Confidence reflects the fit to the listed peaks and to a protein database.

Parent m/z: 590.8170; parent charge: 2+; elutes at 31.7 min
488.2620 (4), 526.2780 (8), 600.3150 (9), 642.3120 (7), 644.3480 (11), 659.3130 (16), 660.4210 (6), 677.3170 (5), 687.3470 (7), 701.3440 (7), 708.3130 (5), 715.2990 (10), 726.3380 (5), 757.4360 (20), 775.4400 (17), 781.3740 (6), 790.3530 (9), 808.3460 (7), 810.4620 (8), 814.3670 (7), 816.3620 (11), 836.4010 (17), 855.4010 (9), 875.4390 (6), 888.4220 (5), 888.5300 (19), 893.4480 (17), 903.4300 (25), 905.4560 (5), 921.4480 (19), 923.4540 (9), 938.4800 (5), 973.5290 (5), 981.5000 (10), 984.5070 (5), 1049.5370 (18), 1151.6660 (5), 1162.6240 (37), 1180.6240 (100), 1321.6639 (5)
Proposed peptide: EYIDRMLKI
Probability correct: 0.50
Could also be: EYIDRMIKI [0.50]
Mass alone cannot separate the I and L versions.
Precursor neutral mass: 1179.619 Da
Assignments, taking the likeliest candidate:
1180.6240,precursor
903.4300,b7-H2O
757.4360,y6-H2O
921.4480,b7
888.5300,y7
1049.5370,b8
775.4400,y6
893.4480,a7
659.3130,b5-H2O
790.3530,b6-H2O
808.3460,b6
660.4210,y5
677.3170,b5

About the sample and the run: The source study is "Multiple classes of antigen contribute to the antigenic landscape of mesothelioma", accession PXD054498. Derived from Homo sapiens. Experimental condition: material: pleural effusion cells; clinical group: epithelioid malignant pleural mesothelioma; extract: HLA class I peptides (W6/32 immunoprecipitation). The samples were not digested with a protease. The spectra were recorded on Bruker Daltonics timsTOF series.